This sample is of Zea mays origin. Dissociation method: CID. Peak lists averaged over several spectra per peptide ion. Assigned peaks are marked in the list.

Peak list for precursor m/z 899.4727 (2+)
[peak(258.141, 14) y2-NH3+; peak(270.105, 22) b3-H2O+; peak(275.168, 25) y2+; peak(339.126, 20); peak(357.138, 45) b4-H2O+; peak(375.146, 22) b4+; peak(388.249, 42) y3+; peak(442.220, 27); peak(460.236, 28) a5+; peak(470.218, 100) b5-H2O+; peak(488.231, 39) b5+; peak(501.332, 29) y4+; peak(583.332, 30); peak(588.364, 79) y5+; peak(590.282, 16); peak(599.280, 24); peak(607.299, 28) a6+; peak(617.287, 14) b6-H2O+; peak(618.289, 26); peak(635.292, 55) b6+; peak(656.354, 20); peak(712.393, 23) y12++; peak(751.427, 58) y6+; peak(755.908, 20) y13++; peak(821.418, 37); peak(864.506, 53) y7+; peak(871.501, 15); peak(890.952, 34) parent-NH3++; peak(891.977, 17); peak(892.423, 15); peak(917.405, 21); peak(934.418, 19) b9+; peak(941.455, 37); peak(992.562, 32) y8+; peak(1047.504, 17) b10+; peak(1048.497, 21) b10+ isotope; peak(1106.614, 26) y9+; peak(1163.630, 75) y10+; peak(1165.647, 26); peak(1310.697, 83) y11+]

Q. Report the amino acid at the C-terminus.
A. It is lysine (K).

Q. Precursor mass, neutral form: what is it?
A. 1796.931 Da, from (m/z − 1.00728) × 2.

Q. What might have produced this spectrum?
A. ESASIFGNQLYSLIQK
Conf.: near certain, 99%

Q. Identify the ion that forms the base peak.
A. Ion b5-H2O+ is the peak at m/z 470.218: the first 5 residues (ESASI), charge 1+ after loss of water.

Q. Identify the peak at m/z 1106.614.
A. The signal at m/z 1106.614 corresponds to y9+, namely the last 9 residues (NQLYSLIQK), charge 1+.

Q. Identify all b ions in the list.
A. b4, b5, b6, b9 and b10.

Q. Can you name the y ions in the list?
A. y2, y3, y4, y5, y6, y7, y8, y9, y10, y11, y12 and y13.